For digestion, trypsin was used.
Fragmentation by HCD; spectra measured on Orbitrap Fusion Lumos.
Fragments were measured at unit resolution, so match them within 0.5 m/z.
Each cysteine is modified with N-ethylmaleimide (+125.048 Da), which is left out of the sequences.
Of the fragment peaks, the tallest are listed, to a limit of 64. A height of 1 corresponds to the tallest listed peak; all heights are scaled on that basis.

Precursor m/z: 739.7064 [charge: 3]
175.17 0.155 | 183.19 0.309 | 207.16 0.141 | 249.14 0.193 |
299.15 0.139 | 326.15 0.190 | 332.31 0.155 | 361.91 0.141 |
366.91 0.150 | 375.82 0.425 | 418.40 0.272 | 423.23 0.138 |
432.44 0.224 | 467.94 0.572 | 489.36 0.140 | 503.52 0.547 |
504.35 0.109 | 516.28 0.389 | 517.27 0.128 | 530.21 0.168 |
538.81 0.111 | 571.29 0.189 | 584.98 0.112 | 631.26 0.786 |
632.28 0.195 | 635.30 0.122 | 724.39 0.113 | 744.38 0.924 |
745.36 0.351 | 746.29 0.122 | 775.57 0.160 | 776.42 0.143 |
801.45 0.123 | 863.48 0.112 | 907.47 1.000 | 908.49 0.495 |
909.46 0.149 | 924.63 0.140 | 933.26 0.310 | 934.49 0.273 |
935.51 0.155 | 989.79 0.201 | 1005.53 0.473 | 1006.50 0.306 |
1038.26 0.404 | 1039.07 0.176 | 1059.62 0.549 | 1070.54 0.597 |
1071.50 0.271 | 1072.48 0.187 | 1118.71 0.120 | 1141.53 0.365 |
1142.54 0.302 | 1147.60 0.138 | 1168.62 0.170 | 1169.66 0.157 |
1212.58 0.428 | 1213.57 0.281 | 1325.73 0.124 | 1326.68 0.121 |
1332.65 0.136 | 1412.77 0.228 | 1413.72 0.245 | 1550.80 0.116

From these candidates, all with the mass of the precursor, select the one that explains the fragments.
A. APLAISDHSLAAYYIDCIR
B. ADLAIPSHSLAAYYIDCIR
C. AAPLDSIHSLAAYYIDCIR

Answer: C

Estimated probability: 0.99
Interpreted peaks:
175.17,y1+
503.52,b10++
516.28,y3+
517.27,y3+ isotope
538.81,b11++
571.29,y8++
631.26,y4+
632.28,y4+ isotope
744.38,y5+
745.36,y5+ isotope
775.57,y12++
907.47,y6+
908.49,y6+ isotope
933.26,y15++
989.79,y16++
1005.53,b10+
1006.50,b10+ isotope
1038.26,y17++
1070.54,y7+
1071.50,y7+ isotope
1141.53,y8+
1142.54,y8+ isotope
1147.60,b12+
1212.58,y9+
1213.57,y9+ isotope
1325.73,y10+
1326.68,y10+ isotope
1412.77,y11+
1413.72,y11+ isotope